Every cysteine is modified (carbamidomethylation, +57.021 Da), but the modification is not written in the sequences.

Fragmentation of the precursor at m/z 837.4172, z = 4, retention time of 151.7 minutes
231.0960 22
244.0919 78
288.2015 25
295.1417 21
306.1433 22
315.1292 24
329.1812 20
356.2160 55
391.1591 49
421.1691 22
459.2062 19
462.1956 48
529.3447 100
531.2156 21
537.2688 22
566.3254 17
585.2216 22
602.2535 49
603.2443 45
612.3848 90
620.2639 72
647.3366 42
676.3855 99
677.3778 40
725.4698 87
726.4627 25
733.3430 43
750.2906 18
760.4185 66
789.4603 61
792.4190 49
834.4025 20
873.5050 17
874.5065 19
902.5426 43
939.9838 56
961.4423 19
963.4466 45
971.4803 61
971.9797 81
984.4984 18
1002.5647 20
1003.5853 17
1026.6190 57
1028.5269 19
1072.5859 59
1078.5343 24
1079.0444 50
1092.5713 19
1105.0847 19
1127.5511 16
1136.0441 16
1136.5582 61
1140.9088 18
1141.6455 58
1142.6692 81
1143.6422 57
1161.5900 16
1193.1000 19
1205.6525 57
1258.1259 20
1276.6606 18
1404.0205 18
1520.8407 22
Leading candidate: SAFDQAITELDTLNEDSYKDSTLIM(ox)QLLR, probability 99%
PTMs: oxidation on M25
Monoisotopic mass: 3345.6286 Da
Mass error: +3.3 ppm
Intensity explained: 55%
Backbone bonds with an ion: 17 of 28
Source protein: YWHAB_Q_Z (MEDL_691, A0A8S3PR18)
Order taken from the database: S1-F3, Q5-A6, T12-L13, N14-D16, S17-K19, D20-S21, Q26-L27, L28-R29
Interpreted peaks: [(288.2015, "y2"), (306.1433, "b3"), (315.1292, "internal DQA"), (329.1812, "internal TLN"), (391.1591, "internal FDQ"), (421.1691, "b4"), (459.2062, "internal TELD"), (462.1956, "internal AFDQ"), (529.3447, "y4"), (531.2156, "b5-H2O"), (602.2535, "b6-H2O"), (603.2443, "b6-NH3"), (620.2639, "b6"), (676.3855, "y5"), (733.3430, "b7"), (760.4185, "y13-CH4SO²⁺"), (789.4603, "y6"), (792.4190, "y13²⁺"), (834.4025, "b8"), (902.5426, "y7"), (963.4466, "b9"), (971.4803, "y16²⁺"), (971.9797, "y16²⁺ 13C"), (1003.5853, "y8"), (1026.6190, "y9-CH4SO"), (1078.5343, "y18²⁺"), (1079.0444, "y18²⁺ 13C"), (1127.5511, "y19-NH3²⁺"), (1136.0441, "y19²⁺"), (1141.6455, "y10-CH4SO"), (1205.6525, "y10")]

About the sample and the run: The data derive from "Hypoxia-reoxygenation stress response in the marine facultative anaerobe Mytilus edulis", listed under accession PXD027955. Sample origin: Mytilus edulis. Conditions of this sample: material: digestive gland mitochondria; extract: phosphoprotein enrichment; treatment: hypoxia-reoxygenation (10 min anoxia, 15 min reoxygenation). Peptides were produced with trypsin as the protease. Which instrument? Q Exactive.